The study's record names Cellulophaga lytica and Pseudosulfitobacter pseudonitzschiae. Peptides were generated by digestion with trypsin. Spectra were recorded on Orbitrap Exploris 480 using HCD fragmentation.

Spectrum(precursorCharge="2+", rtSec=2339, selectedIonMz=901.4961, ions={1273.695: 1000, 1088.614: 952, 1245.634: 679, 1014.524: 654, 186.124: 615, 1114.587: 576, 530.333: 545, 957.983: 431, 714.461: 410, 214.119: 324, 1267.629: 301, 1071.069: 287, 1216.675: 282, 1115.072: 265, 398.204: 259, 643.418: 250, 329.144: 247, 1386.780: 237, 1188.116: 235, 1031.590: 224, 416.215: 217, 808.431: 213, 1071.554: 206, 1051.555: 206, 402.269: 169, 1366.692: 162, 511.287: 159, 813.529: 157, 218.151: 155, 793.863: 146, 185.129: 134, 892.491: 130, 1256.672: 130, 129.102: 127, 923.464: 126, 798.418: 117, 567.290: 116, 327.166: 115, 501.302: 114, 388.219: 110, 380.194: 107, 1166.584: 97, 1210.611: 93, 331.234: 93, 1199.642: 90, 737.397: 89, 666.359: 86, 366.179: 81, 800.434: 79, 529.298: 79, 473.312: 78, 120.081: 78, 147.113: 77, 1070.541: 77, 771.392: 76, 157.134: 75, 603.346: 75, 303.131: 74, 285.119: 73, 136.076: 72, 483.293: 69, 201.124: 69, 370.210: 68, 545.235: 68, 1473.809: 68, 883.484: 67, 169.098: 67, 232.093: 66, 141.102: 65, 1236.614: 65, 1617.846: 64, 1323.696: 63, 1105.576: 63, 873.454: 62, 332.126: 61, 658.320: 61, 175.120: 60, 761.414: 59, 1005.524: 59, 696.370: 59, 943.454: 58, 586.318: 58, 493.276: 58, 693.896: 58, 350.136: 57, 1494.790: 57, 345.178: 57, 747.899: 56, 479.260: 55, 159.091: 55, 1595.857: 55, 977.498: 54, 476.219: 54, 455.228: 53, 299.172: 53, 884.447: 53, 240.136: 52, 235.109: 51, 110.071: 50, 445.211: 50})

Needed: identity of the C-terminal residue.
K, lysine.

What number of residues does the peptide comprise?
20 residues in total.

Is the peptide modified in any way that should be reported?
No, there is none to report.

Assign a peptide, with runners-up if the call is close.
#1 IASGSLGQGMSVAIGAALAK	near certain

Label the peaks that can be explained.
y1-H2O (129.102), y1 (147.113), a2 (157.134), b2 (185.129), y2-NH3 (201.124), y2 (218.151), internal SGS (232.093), internal LGQ (299.172), internal ASGS (303.131), y3 (331.234), internal SGSL (345.178), a5 (388.219), b5-H2O (398.204), y4 (402.269), b5 (416.215), y5 (473.312), a6 (501.302), b6-H2O (511.287), b6 (529.298), y6 (530.333), b7 (586.318), y7 (643.418), y15++ (693.896), b8-H2O (696.370), y8 (714.461), y16++ (737.397), b9 (771.392), y18-H2O++ (800.434), y9 (813.529), b10-H2O (884.447), precursor-H2O++ (892.491), y11 (1031.590), b12-H2O (1070.541), y12 (1088.614), y13-NH3 (1199.642), y13 (1216.675), y14-NH3 (1256.672), y14 (1273.695), y15 (1386.780), y16 (1473.809), y18 (1617.846)

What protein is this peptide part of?
Transketolase (Celly_0398, F0RIA7, Cellulophaga lytica), residues 115 to 134.

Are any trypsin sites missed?
Zero missed sites.